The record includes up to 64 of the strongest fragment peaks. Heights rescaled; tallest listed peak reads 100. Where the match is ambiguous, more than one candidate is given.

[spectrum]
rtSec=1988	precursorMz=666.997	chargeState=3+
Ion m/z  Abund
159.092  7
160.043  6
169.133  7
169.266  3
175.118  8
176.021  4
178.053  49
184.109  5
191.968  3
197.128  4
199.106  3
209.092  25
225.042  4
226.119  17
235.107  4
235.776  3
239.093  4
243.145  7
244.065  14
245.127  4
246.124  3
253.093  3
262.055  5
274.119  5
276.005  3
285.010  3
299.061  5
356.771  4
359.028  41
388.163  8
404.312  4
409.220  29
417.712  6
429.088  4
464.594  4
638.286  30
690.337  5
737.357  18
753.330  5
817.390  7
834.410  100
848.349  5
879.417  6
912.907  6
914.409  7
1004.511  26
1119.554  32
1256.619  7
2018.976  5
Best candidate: NKSWNIHDGLPVNDFSR [99%]
Modifications: none
Monoisotopic mass: 1997.9708 Da
Source protein: Malate dehydrogenase (LOC106564857, A0A1S3L755)
Protein positions: 311-327
Taxon: Salmo salar
Neutral mass: 1997.969 Da
Peak assignments: immonium W (159.092), PV-CO internal (169.133), y1 (175.118), PV internal (197.128), b2-NH3 (226.119), FS internal (235.107), b2 (243.145), y2-NH3 (245.127), SW-CO internal (246.124), HD internal (253.093), SW internal (274.119), SWN internal (388.163), y3 (409.220), y7++ (417.712), y5 (638.286), y6 (737.357), y7-NH3 (817.390), y7 (834.410), y9 (1004.511), y10 (1119.554), y11 (1256.619)

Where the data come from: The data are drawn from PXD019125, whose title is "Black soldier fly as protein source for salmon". The sample derives from Salmo salar. Skin mucus soluble protein (20 µg in PBS, pH 8 with ammonium bicarbonate) digested with trypsin overnight; nanoLC (Ultimate 3000) coupled to Q Exactive LC-MS/MS; MaxQuant label-free (MaxLFQ) quantification against salmon proteome. Sample details: material: skin mucus; time: 7 weeks of feeding. Digestion was done with trypsin. Tandem mass spectra were obtained on Q Exactive by means of HCD fragmentation.